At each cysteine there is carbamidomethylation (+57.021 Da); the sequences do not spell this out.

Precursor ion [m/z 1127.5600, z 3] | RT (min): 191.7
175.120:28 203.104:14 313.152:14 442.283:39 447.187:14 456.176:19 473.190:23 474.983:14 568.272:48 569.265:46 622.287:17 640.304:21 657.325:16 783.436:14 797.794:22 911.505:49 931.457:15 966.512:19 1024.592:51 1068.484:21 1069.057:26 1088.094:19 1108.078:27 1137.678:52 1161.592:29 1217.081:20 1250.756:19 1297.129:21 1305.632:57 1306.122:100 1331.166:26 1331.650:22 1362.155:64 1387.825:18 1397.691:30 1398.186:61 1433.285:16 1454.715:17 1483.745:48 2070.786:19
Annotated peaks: 175.120 = y1, 203.104 = a2, 442.283 = y4, 456.176 = b5-NH3, 473.190 = b5, 568.272 = b6-H2O, 569.265 = b6-NH3, 640.304 = b7-NH3, 657.325 = b7, 783.436 = y7, 911.505 = y8, 966.512 = y17++, 1024.592 = y9, 1137.678 = y10, 1161.592 = y20++, 1217.081 = y21-NH3++, 1250.756 = y11, 1297.129 = y22-NH3++, 1305.632 = y22++, 1362.155 = y23++, 1387.825 = y12, 1397.691 = y24++, 1398.186 = y24++ 13C
Ranking:
1. ETGANLAICQWGFDDEANHLLLQNNLPAVR at M+1: 90%
PTMs: only the fixed ones | Formula: C147H227N43O47S | Intensity explained: 63% | Cleavages seen: 14 of 29 | Source protein: T-complex protein 1 subunit epsilon (CCT5, P48643) | Protein positions: 294-323 | Residues whose order the peaks leave open: E1-N5, C9-Q10, W11-F13, D14-N18, N24-L26, P27-V29

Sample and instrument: The sample under study is from Homo sapiens. The sample: strain: HMEC; material: cell line. Peptides were produced with trypsin as the protease. Peptide fragmentation: HCD.